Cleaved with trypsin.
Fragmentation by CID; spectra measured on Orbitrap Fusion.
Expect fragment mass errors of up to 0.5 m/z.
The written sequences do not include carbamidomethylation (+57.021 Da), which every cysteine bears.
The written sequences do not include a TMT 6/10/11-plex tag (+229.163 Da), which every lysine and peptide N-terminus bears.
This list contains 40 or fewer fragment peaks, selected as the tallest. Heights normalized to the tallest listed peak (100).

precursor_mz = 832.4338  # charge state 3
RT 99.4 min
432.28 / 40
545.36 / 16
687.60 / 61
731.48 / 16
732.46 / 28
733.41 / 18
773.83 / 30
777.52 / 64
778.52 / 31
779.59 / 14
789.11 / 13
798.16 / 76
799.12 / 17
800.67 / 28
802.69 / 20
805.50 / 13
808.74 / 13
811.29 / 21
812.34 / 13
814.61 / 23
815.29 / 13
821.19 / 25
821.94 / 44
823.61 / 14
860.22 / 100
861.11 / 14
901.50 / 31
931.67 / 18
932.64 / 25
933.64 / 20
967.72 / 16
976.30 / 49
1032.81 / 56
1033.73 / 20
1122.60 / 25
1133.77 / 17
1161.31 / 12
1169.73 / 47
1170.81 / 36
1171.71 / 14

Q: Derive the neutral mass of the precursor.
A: The neutral mass is 2494.280 Da, from (m/z − 1.00728) × 3.

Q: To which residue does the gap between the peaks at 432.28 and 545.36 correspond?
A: A residue mass of 113.08, that of leucine or isoleucine (L/I), matches the observed gap of 113.08.

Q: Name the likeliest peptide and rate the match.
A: SDLPGSDKDTEDGSAWK
P(correct): 99%

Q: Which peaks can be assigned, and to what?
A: 432.28 -> b2; 545.36 -> b3; 687.60 -> b9++; 777.52 -> y5; 778.52 -> y5 isotope; 789.11 -> y10-H2O++; 798.16 -> y10++; 802.69 -> b11++; 860.22 -> b12++; 901.50 -> b7; 967.72 -> b15++; 976.30 -> y14++; 1032.81 -> y15++; 1122.60 -> y8

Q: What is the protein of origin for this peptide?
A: Na(+)/H(+) exchange regulatory cofactor NHE-RF2 (NHERF2, Q15599), residues 275 to 291.

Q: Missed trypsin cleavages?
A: Missed sites: 1, after K8.

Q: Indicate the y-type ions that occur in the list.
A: y5, y8, y10, y14 and y15.

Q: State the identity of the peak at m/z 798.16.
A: m/z 798.16 corresponds to y10++, i.e. the last 10 residues (KDTEDGSAWK), charge 2+.